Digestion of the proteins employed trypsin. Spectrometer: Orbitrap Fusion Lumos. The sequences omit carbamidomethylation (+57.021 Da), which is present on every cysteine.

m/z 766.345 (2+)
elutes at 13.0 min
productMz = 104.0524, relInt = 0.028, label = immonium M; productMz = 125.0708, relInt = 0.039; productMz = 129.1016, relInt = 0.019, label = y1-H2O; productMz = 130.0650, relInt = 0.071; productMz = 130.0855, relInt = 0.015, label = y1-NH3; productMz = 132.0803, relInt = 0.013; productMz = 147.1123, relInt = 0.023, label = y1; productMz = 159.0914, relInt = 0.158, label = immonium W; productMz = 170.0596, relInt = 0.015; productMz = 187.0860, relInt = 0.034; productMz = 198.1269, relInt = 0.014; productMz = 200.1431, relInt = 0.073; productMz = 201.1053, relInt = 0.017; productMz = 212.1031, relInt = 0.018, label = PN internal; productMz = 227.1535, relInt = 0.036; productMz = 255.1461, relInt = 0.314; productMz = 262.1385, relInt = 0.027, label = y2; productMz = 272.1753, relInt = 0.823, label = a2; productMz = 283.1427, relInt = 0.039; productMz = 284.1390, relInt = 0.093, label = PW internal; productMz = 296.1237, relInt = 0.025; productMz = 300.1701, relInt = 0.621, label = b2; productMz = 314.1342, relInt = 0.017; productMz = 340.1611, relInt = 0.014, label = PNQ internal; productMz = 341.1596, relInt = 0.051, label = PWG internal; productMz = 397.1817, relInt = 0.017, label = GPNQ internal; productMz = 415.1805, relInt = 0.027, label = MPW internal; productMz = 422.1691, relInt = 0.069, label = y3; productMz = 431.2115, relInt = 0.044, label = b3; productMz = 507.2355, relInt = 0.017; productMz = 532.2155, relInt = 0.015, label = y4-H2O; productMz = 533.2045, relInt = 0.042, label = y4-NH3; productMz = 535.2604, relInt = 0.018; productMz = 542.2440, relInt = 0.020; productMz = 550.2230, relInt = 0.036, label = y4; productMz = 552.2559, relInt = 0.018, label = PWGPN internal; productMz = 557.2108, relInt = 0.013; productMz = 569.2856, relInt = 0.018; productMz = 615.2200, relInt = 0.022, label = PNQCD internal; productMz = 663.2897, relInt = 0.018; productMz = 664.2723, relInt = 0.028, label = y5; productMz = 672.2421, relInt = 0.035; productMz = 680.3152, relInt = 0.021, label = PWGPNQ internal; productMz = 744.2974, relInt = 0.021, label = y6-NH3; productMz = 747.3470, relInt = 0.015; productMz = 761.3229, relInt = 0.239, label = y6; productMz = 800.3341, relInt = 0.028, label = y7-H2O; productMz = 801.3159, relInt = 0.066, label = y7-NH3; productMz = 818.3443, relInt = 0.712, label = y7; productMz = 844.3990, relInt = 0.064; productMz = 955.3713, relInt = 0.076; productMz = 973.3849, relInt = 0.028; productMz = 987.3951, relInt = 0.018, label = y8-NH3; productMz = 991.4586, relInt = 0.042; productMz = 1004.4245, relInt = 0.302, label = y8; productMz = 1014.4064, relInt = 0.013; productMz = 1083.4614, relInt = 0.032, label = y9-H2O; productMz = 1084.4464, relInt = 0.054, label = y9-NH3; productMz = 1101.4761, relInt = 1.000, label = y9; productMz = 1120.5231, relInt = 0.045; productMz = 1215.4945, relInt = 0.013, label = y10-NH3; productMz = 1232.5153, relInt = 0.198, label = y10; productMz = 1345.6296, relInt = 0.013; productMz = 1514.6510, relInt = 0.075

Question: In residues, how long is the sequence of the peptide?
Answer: Residues: 12.

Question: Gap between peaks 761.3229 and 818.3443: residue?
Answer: The residue mass of glycine (G) is 57.0215, which matches the gap of 57.0214.

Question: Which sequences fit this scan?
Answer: WLMPWGPNQCDK
Estimated confidence: almost certain, 99%

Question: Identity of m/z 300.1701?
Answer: At m/z 300.1701: b2, corresponding to the first 2 residues (WL), charge 1+.

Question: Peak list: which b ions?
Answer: b2 and b3.

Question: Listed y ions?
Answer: y1, y2, y3, y4, y5, y6, y7, y8, y9 and y10.